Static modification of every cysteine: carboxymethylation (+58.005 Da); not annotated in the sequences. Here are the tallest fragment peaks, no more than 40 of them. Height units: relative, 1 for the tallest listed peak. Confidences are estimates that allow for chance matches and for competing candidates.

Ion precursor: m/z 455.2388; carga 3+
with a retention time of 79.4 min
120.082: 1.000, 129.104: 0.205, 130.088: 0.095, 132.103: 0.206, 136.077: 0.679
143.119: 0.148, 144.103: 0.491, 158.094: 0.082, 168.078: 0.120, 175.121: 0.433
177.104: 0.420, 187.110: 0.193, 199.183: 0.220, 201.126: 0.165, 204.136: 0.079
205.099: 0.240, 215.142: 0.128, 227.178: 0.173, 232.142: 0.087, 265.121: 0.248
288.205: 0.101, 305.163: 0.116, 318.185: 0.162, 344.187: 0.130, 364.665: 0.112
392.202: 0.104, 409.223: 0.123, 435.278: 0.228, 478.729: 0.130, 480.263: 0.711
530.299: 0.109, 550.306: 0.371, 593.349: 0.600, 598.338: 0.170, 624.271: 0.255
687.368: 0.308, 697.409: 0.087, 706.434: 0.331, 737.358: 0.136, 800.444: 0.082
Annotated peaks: y(1) = 175.121; y(3) = 435.278; y(4) = 550.306; y(5) = 687.368; y(5)(2+) = 344.187; y(1)-NH3 = 158.094; y(2)-NH3 = 305.163; a(2) = 265.121; internal GTIH = 409.223; imm. F = 120.082; imm. Y = 136.077
ID: YELGTIHN(deam)LFR (99%)
Chemical formula: C63H94N16O18
Monoisotopic mass: 1362.6932 Da
Error: +1.0 ppm
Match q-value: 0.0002
Observed mass: 1362.695 Da

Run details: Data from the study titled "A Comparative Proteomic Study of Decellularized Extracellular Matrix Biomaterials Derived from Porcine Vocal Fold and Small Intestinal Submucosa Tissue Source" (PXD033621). Sample: Sus scrofa. The sample: material: small intestinal submucosa; treatment: decellularized (commercial). For digestion, trypsin was used. Instrument: Orbitrap Fusion.